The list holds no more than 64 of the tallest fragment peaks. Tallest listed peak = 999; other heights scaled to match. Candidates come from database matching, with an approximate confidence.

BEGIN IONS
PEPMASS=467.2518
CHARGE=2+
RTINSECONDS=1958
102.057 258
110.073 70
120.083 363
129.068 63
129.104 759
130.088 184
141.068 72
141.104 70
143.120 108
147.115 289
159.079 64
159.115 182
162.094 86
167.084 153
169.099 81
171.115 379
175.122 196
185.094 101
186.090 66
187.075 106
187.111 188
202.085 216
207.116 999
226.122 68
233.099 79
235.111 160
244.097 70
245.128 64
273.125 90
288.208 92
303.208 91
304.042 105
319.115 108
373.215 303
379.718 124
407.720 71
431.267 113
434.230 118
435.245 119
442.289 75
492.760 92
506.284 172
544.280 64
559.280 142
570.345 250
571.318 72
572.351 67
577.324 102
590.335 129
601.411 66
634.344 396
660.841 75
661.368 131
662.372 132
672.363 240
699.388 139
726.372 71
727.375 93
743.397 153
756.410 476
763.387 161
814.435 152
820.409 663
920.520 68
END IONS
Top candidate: IGEGAAM(ox)LR
Confidence in the match: very likely, 90%
Close rivals: IGEGASMLR (long shot, 10%)
Modified residues: oxidation on M7
Matched intensity: 33%
Backbone bonds with an ion: 8 of 8
Neutral mass: 932.489 Da
Stretches of unproven order: none
Ion assignments (first sequence):
  102.057 Imm-E
  143.120 a2
  171.115 b2
  175.122 y1
  244.097 int GEG
  288.208 y2
  435.245 y3
  506.284 y4
  570.345 y6-CH4SO
  577.324 y5
  634.344 y6
  699.388 y7-CH4SO
  756.410 y8-CH4SO
  763.387 y7
  820.409 y8

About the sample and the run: The sample: material: bacterial cells; medium: meat simulation medium; time: exponential growth phase. For digestion, trypsin was used. Measured on Q Exactive HF-X (HCD).